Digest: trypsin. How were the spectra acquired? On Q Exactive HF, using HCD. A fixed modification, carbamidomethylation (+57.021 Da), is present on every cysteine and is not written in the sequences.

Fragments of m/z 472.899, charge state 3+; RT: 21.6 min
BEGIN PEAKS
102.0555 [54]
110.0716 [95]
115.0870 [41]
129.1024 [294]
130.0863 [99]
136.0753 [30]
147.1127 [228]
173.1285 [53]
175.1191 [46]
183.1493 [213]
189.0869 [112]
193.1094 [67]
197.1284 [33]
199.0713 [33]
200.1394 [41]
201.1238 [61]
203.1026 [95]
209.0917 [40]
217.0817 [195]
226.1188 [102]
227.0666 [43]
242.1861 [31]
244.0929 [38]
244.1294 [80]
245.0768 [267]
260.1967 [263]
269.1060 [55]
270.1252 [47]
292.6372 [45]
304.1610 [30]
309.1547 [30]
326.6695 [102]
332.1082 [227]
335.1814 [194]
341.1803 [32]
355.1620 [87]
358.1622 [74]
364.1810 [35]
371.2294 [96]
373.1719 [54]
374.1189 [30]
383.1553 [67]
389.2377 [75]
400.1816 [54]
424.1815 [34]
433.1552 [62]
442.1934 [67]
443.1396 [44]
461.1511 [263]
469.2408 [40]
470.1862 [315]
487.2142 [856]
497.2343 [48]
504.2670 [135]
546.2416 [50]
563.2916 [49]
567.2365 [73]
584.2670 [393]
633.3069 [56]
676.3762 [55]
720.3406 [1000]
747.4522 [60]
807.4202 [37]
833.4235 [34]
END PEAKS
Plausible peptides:
1. DKENPISEDELK | 99%
Calculated monoisotopic mass: 1415.6780 Da
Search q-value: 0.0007
Observed mass: 1415.675 Da
Peaks accounted for: {"E immonium": 102.0555, "y1-H2O": 129.1024, "y1-NH3": 130.0863, "y1": 147.1127, "int(IS-CO)": 173.1285, "int(SE-CO)": 189.0869, "int(SE-H2O)": 199.0713, "int(IS)": 201.1238, "int(SE)": 217.0817, "b2-H2O": 226.1188, "int(ED-H2O)": 227.0666, "y2-H2O": 242.1861, "int(EN)": 244.0929, "b2": 244.1294, "int(ED)": 245.0768, "y2": 260.1967, "b5^2": 292.6372, "int(SED)": 332.1082, "b3-H2O": 355.1620, "int(DEL)": 358.1622, "y3-H2O": 371.2294, "b3": 373.1719, "int(EDE)": 374.1189, "y3": 389.2377, "int(SEDE)": 461.1511, "int(KENP)": 469.2408, "b4-NH3": 470.1862, "b4": 487.2142, "y4": 504.2670, "b5-NH3": 567.2365, "b5": 584.2670, "y5": 633.3069, "y6": 720.3406, "y7": 833.4235}